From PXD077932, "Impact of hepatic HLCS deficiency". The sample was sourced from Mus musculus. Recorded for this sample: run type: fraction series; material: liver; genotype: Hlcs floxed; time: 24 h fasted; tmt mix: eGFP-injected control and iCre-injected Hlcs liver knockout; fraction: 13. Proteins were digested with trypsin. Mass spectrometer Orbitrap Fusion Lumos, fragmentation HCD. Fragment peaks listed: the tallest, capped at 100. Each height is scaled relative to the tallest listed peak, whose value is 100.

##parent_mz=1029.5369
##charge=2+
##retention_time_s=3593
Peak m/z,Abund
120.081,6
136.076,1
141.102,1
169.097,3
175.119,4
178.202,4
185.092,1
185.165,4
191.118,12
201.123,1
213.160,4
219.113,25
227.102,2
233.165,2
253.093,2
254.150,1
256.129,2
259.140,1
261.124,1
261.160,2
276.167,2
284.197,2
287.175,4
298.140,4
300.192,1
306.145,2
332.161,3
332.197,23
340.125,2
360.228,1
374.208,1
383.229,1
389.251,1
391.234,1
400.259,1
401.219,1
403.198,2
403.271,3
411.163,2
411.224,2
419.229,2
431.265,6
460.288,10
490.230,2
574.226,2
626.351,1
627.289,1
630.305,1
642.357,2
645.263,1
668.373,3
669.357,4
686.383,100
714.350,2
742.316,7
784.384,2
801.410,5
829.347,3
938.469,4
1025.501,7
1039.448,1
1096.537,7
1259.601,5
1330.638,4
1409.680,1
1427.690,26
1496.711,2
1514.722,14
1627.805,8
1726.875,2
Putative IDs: {"AFIVLSPAYASHDPEALTR": "99%"}
Modifications: none | Molecular formula: C94H144N24O28 | Monoisotopic mass: 2057.0582 Da | Precursor error: +0.5 ppm | Intensity explained: 90% | Backbone bonds with an ion: 16 of 18 | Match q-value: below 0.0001 | Protein: Acyl-coenzyme A synthetase ACSM5, mitochondrial (Acsm5, Q8BGA8) | Species: Mus musculus | Measured neutral mass: 2057.059 Da | Order not fixed by the main ion series: A1-F2, P14-E15
Peaks accounted for: 120.081: F immonium; 136.076: Y immonium; 141.102: int(PA-CO); 169.097: int(PA); 175.119: y1; 185.092: int(SP); 185.165: int(IV-CO); 191.118: a2; 201.123: int(LS); 213.160: int(IV); 219.113: b2; 227.102: int(PE); 233.165: int(FI-CO); 253.093: int(HD); 256.129: int(SPA); 259.140: y2-NH3; 261.160: int(FI); 276.167: y2; 298.140: int(PEA); 300.192: int(VLS); 306.145: int(AYA); 332.161: int(PAY); 332.197: b3; 340.125: int(SHD); 360.228: int(FIV); 389.251: y3; 403.198: int(PAYA); 403.271: a4; 411.163: int(ASHD); 411.224: int(PEAL); 431.265: b4; 460.288: y4; 490.230: int(PAYAS); 627.289: int(PAYASH); 630.305: y11++; 668.373: y6-H2O; 669.357: y6-NH3; 686.383: y6; 714.350: y13++; 784.384: y7-NH3; 801.410: y7; 938.469: y8; 1025.501: y9; 1096.537: y10; 1259.601: y11; 1330.638: y12; 1409.680: y13-H2O; 1427.690: y13; 1496.711: y14-H2O; 1514.722: y14; 1627.805: y15; 1726.875: y16